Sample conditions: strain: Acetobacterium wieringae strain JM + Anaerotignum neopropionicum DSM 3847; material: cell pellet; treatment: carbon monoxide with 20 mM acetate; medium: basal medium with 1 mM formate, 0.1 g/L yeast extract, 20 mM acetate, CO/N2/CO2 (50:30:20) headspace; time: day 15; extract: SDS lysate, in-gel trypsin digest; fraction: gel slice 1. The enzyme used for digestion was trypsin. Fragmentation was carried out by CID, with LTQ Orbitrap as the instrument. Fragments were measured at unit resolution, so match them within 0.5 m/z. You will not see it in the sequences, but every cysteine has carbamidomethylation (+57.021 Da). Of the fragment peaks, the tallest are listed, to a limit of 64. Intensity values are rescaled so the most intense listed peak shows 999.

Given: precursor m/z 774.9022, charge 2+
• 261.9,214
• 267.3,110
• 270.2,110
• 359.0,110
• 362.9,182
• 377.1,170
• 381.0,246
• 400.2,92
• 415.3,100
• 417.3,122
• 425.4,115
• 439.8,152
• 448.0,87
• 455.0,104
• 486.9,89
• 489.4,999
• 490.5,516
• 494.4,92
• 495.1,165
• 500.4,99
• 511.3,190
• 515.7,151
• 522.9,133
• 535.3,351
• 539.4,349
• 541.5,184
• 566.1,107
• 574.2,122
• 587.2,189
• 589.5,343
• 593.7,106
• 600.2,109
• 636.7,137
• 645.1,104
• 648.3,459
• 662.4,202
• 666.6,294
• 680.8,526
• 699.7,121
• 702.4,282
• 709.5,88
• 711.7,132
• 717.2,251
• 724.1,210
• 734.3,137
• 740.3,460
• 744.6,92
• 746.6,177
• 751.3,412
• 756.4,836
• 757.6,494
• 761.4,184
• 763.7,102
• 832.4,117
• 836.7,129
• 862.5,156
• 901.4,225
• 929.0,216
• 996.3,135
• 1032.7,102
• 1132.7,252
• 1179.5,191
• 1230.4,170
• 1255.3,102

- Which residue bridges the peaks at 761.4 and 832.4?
  Observed 71.0, residue mass 71.0, matched to alanine (A).

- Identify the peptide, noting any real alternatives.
  - TSLDTAQALLDCLK: 0.99

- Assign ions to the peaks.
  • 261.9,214 ?
• 267.3,110 ?
• 270.2,110 ?
• 359.0,110 ?
• 362.9,182 ?
• 377.1,170 ?
• 381.0,246 ?
• 400.2,92 ?
• 415.3,100 ?
• 417.3,122 b4
• 425.4,115 ?
• 439.8,152 ?
• 448.0,87 ?
• 455.0,104 ?
• 486.9,89 ?
• 489.4,999 ?
• 490.5,516 ?
• 494.4,92 ?
• 495.1,165 ?
• 500.4,99 b5-H2O
• 511.3,190 ?
• 515.7,151 ?
• 522.9,133 ?
• 535.3,351 y4
• 539.4,349 ?
• 541.5,184 ?
• 566.1,107 ?
• 574.2,122 ?
• 587.2,189 ?
• 589.5,343 b6
• 593.7,106 ?
• 600.2,109 ?
• 636.7,137 ?
• 645.1,104 ?
• 648.3,459 y5
• 662.4,202 ?
• 666.6,294 ?
• 680.8,526 y12²⁺
• 699.7,121 ?
• 702.4,282 ?
• 709.5,88 ?
• 711.7,132 ?
• 717.2,251 b7
• 724.1,210 ?
• 734.3,137 ?
• 740.3,460 ?
• 744.6,92 ?
• 746.6,177 ?
• 751.3,412 ?
• 756.4,836 ?
• 757.6,494 ?
• 761.4,184 y6
• 763.7,102 ?
• 832.4,117 y7
• 836.7,129 ?
• 862.5,156 ?
• 901.4,225 b9
• 929.0,216 ?
• 996.3,135 ?
• 1032.7,102 ?
• 1132.7,252 y10
• 1179.5,191 ?
• 1230.4,170 ?
• 1255.3,102 ?

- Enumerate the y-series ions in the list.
  y4, y5, y6, y7, y10 and y12.